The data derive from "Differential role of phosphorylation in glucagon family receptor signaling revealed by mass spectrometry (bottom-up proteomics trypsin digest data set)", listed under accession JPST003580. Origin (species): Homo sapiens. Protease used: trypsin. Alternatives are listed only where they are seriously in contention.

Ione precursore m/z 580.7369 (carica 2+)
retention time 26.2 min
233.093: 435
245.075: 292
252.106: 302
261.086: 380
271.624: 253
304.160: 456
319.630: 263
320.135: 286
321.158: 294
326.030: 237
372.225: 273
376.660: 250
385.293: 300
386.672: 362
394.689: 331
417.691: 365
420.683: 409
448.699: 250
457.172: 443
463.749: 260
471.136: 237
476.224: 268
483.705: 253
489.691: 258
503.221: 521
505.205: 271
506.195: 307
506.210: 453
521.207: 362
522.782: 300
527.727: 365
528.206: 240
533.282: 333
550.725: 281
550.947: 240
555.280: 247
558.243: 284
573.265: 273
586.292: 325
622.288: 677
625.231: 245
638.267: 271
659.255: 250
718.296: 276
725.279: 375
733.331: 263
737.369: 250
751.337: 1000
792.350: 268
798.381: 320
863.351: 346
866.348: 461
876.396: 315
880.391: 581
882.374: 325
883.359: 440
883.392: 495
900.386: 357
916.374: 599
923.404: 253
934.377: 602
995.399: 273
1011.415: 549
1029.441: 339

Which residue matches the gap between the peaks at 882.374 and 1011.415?
Peak-to-peak difference 129.041; matches glutamate (E), residue mass 129.043.

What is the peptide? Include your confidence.
MEELHNQEM
Estimated confidence: 99%

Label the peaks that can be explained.
a2 at 233.093, b2 at 261.086, b4 at 503.221, b8^2 at 506.210, y4 at 521.207, b7 at 882.374, y7-NH3 at 883.359, y7 at 900.386, b8 at 1011.415, y8 at 1029.441

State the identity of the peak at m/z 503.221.
The peak at m/z 503.221 is b4: the first 4 residues (MEEL), charge 1+.

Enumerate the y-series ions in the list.
y4, y7 and y8.